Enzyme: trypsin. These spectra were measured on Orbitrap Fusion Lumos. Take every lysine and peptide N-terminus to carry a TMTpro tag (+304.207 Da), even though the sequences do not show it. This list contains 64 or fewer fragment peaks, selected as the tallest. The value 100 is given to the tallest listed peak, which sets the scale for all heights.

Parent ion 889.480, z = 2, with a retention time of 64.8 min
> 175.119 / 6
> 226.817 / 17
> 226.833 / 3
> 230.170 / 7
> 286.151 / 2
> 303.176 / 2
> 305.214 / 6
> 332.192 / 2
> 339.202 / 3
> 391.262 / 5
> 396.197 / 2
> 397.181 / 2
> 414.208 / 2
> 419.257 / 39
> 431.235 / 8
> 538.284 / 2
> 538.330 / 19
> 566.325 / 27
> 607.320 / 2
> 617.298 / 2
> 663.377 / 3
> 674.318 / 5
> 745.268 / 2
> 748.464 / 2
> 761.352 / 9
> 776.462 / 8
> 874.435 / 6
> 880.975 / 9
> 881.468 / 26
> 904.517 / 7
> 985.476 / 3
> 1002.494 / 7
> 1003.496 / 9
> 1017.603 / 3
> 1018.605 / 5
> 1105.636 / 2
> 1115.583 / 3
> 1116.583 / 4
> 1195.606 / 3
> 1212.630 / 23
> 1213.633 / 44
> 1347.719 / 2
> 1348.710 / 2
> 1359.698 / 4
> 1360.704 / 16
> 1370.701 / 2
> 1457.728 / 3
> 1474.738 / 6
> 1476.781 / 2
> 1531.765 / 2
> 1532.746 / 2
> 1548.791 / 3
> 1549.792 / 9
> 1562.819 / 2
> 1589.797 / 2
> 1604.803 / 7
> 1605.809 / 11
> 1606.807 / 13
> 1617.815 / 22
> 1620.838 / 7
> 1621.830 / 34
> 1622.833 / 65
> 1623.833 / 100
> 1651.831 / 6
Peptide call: NFPIQLSGGEQQR - 99%
Theoretical neutral mass: 1776.9443 Da
Intensity explained: 33%
Bond coverage: 11 of 12
Fragment ions:
* 419.257 = b(1)+
* 566.325 = b(2)+
* 1212.630 = y(11)+
* 538.330 = a(2)+
* 761.352 = y(7)+
* 1003.496 = y(9)+ M+1
* 776.462 = b(4)+
* 431.235 = y(3)+
* 904.517 = b(5)+
* 1002.494 = y(9)+
* 874.435 = y(8)+
* 175.119 = y(1)+
* 305.214 = whole tag
* 674.318 = y(6)+
* 391.262 = a(1)+
* 1359.698 = y(12)+
* 339.202 = int PIQ
* 985.476 = y(9)-NH3+
* 663.377 = b(3)+
* 1115.583 = y(10)+
* 1017.603 = b(6)+
* 1195.606 = y(11)-NH3+
* 303.176 = y(2)+
* 748.464 = a(4)+
* 414.208 = y(3)-NH3+
* 286.151 = y(2)-NH3+
* 617.298 = y(5)+
* 1347.719 = b(10)+